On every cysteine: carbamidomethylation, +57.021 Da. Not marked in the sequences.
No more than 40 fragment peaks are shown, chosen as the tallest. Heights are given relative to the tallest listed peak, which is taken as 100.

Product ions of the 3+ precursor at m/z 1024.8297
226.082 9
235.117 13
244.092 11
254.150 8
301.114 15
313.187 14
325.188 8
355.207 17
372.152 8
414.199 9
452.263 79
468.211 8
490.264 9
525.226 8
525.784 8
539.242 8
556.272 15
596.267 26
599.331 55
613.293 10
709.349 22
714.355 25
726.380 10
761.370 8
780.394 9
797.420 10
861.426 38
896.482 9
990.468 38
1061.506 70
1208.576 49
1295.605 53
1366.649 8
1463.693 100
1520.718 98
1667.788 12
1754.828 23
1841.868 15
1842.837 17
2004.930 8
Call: LAQNEGIAVTAYSSFGPASFAEFDFPHAK
Reliability: 0.99
Mods: none
Theoretical neutral mass: 3071.4665 Da
Explained intensity: 92%
Bonds covered: 22 of 28
Protein match: NADP-dependent oxidoreductase domain-containing protein (BJF96_g1088, A0A2J8CTC6)
Organism: Verticillium dahliae
Neutral mass: 3071.467 Da
Explained peaks: 226.08 = int(NE-H2O), 235.12 = int(PH), 244.09 = int(NE), 301.11 = int(NEG), 313.19 = b_3, 355.21 = y_3, 372.15 = int(QNE), 414.20 = int(NEGI), 452.26 = y_4, 539.24 = b_5-NH3, 556.27 = b_5, 596.27 = b_6-NH3, 599.33 = y_5, 613.29 = b_6, 709.35 = b_7-NH3, 714.36 = y_6, 726.38 = b_7, 780.39 = b_8-NH3, 797.42 = b_8, 861.43 = y_7, 896.48 = b_9, 990.47 = y_8, 1061.51 = y_9, 1208.58 = y_10, 1295.61 = y_11, 1366.65 = y_12, 1463.69 = y_13, 1520.72 = y_14, 1667.79 = y_15, 1754.83 = y_16, 1841.87 = y_17, 2004.93 = y_18

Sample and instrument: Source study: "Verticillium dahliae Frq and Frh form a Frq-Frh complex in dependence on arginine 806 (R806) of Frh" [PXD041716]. The material is from Verticillium dahliae JR2. Recorded for this sample: strain: JR2; material: mycelium; medium: simulated xylem medium; time: 2 days; extract: GFP pull-down eluate. Proteolysis: trypsin. These spectra were measured on Q Exactive HF. The peak lists were processed by MaxQuant, which moves fragments of known charge to their 1+ m/z.